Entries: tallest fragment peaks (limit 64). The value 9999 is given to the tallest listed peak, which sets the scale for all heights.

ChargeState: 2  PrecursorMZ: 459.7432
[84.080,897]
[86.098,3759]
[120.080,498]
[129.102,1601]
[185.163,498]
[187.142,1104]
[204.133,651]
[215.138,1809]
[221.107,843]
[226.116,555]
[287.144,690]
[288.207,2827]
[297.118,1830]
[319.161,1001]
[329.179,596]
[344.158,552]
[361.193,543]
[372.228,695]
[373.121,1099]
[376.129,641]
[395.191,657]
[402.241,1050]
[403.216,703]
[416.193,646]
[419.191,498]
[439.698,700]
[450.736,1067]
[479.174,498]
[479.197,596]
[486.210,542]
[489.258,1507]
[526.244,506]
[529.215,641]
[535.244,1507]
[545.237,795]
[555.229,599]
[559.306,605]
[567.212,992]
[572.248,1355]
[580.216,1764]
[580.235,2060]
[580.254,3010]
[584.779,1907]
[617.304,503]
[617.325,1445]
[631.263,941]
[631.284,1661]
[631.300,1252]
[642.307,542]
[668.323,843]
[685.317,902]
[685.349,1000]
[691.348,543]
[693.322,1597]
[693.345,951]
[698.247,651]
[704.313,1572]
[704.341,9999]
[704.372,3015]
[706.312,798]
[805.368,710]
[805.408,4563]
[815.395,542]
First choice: LTSQQWR, 95%
Mods: none
Theoretical neutral mass: 917.4719 Da
Precursor error: -0.1 ppm
Intensity explained: 33%
Backbone bonds with an ion: 5 of 6
Protein: Testis-expressed protein 10 (TEX10, Q9NXF1)
What each peak is: 361.193 (y2 +WR), 489.258 (y3 +Q), 617.325 (y4 +Q), 704.341 (y5 +S), 805.408 (y6 +T), 215.138 (b2 +LT), 344.158 (y5-NH3(2+)), 187.142 (a2), 450.736 (prec-H2O(2+)), 86.098 (Imm-L/I)

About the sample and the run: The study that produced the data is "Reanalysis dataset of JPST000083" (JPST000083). Organism of origin: Homo sapiens. Recorded for this sample: strain: 414C2 induced pluripotent stem cell line; material: cells. enzyme=trypsin. Source instrument: TripleTOF 5600.